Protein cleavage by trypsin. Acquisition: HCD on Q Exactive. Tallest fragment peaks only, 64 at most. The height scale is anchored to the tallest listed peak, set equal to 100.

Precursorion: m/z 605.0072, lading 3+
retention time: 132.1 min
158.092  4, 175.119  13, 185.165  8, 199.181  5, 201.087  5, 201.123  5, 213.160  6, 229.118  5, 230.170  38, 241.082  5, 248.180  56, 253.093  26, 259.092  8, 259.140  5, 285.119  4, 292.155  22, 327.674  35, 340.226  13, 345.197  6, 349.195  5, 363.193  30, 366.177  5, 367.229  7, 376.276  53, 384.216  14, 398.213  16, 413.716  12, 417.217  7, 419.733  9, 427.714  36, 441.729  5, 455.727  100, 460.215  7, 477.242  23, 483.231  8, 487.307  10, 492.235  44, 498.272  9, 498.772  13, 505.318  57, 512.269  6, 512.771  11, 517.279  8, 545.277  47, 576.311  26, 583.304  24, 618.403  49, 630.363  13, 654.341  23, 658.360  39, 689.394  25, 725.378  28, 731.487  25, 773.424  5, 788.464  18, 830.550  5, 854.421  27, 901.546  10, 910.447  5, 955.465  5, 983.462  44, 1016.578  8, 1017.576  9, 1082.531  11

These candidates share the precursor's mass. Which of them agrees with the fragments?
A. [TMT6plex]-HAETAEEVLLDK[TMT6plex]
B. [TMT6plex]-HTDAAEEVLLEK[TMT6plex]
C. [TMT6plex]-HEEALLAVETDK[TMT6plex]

Candidate B.

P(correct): 99%
Annotated peaks: 376.276 = y1, 505.318 = y2, 618.403 = y3, 731.487 = y4, 830.550 = y5, 367.229 = b1, 583.304 = b3, 292.155 = b3++, 654.341 = b4, 327.674 = b4++, 725.378 = b5, 363.193 = b5++, 854.421 = b6, 427.714 = b6++, 983.462 = b7, 492.235 = b7++, 1082.531 = b8, 487.307 = y2-H2O, 483.231 = b7-H2O++, 955.465 = a7, 185.165 = internal VL-CO, 201.087 = internal AE, 201.123 = internal EV-CO, 213.160 = internal VL, 229.118 = internal EV, 241.082 = internal EE-H2O, 259.092 = internal EE, 230.170 = cleaved tag